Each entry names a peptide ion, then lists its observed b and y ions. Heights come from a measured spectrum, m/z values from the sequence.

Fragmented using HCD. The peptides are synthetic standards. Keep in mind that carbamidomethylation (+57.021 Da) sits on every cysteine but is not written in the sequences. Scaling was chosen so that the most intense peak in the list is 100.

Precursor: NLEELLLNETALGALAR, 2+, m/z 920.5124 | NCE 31
175.119 10.2 [y1]
228.134 43.5 [b2]
246.156 12.7 [y2]
357.177 29.3 [b3]
359.240 10.6 [y3]
430.277 7.8 [y4]
486.219 49.0 [b4]
487.299 36.6 [y5]
599.304 44.0 [b5]
600.383 12.9 [y6]
671.420 17.6 [y7]
712.388 23.6 [b6]
772.468 37.0 [y8]
825.472 7.5 [b7]
901.510 29.6 [y9]
1015.553 100.0 [y10]
1068.557 4.6 [b9]
1128.637 98.0 [y11]
1241.721 57.1 [y12]
1354.805 19.6 [y13]
1483.848 16.0 [y14]
1612.891 7.1 [y15]

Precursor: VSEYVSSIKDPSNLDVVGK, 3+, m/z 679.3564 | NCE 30
147.113 24.1 [y1]
187.108 50.3 [b2]
204.134 51.6 [y2]
303.203 31.7 [y3]
316.150 22.4 [b3]
402.271 16.3 [y4]
464.759 16.8 [y9^2]
479.214 27.5 [b4]
517.298 15.0 [y5]
586.320 28.1 [y11^2]
642.862 8.9 [y12^2]
686.378 23.3 [y13^2]
729.894 100.0 [y14^2]
744.425 12.2 [y7]
779.428 69.6 [y15^2]
831.457 9.0 [y8]
860.959 62.3 [y16^2]
916.967 7.6 [b17^2]
925.481 61.6 [y17^2]
928.510 61.9 [y9]
968.997 91.9 [y18^2]
1043.537 32.0 [y10]
1171.632 15.8 [y11]

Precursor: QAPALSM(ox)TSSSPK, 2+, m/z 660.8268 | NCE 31
147.113 1.7 [y1]
200.103 16.1 [b2]
244.166 13.9 [y2]
297.156 1.9 [b3]
331.198 4.4 [y3]
368.193 0.8 [b4]
418.230 2.4 [y4]
420.692 0.8 [y8^2]
477.234 2.8 [y9^2]
481.277 0.8 [b5]
505.262 4.8 [y5]
512.753 1.3 [y10^2]
561.279 100.0 [y11^2]
596.798 2.6 [y12^2]
606.309 8.8 [y6]
753.345 8.3 [y7]
840.377 41.9 [y8]
953.461 22.4 [y9]
1024.498 13.2 [y10]
1121.551 49.5 [y11]
1192.588 0.6 [y12]

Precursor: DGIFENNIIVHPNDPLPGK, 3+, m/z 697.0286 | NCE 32
147.113 9.0 [y1]
173.056 5.9 [b2]
204.134 10.1 [y2]
286.140 29.8 [b3]
301.187 100.0 [y3]
414.271 1.5 [y4]
419.227 3.3 [y8^2]
433.208 2.3 [b4]
487.756 5.3 [y9^2]
511.324 35.8 [y5]
593.833 7.4 [y11^2]
626.351 3.2 [y6]
650.375 3.3 [y12^2]
707.396 3.6 [y13^2]
740.394 2.2 [y7]
764.418 15.2 [y14^2]
828.939 10.2 [y15^2]
837.446 27.2 [y8]
902.473 18.1 [y16^2]
974.505 16.1 [y9]
1073.574 12.8 [y10]
1186.658 14.8 [y11]
1299.742 2.0 [y12]

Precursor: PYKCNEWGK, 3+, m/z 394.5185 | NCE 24
147.113 11.0 [y1]
195.113 0.6 [b3^2]
195.610 0.8 [y3^2]
204.134 21.3 [y2]
261.123 4.1 [b2]
275.128 2.0 [b4^2]
317.153 0.3 [y5^2]
332.150 2.6 [b5^2]
389.218 1.6 [b3]
390.214 36.2 [y3]
396.671 5.8 [b6^2]
397.169 4.6 [y6^2]
461.216 32.1 [y7^2]
489.711 5.1 [b7^2]
518.221 8.1 [b8^2]
519.256 9.5 [y4]
542.748 100.0 [y8^2]
549.249 6.2 [b4]
633.299 6.7 [y5]
663.292 1.2 [b5]
792.334 3.3 [b6]
793.330 28.0 [y6]
921.425 1.9 [y7]